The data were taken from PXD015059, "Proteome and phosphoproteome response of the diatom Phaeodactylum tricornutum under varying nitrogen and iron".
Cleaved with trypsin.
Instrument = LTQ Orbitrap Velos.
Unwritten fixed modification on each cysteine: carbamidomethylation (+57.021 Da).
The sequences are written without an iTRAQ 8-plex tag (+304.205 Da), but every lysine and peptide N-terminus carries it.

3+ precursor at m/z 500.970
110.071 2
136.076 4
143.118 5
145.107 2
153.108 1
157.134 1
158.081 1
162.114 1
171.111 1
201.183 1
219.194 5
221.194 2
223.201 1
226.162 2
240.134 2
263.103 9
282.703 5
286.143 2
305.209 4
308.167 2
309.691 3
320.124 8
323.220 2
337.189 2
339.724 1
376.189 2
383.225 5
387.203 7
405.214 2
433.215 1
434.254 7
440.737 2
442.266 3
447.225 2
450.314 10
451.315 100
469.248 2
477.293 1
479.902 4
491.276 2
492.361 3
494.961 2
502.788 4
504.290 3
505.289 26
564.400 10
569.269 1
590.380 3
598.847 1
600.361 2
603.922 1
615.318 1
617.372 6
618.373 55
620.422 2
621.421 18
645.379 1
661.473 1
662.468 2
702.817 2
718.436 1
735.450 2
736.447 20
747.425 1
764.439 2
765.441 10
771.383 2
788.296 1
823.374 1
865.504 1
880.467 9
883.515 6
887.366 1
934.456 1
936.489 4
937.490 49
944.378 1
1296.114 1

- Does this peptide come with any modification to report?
  No reportable modification.

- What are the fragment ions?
  451.315 = y1 | 226.162 = y1^2 | 564.400 = y2 | 282.703 = y2^2 | 621.421 = y3 | 736.447 = y4 | 883.515 = y5 | 442.266 = y5^2 | 434.254 = b1 | 505.289 = b2 | 618.373 = b3 | 765.441 = b4 | 880.467 = b5 | 937.490 = b6 | 718.436 = y4-H2O | 865.504 = y5-H2O | 600.361 = b3-H2O | 747.425 = b4-H2O | 477.293 = a2 | 590.380 = a3 | 494.961 = p-H2O^3 | 143.118 = GI-CO internal | 171.111 = GI internal | 263.103 = FD internal | 320.124 = FDG internal | 447.225 = ALFD internal | 305.209 = tag ion

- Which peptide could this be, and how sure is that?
    EALFDGIK: 99%

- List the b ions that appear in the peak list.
  b1, b2, b3, b4, b5 and b6.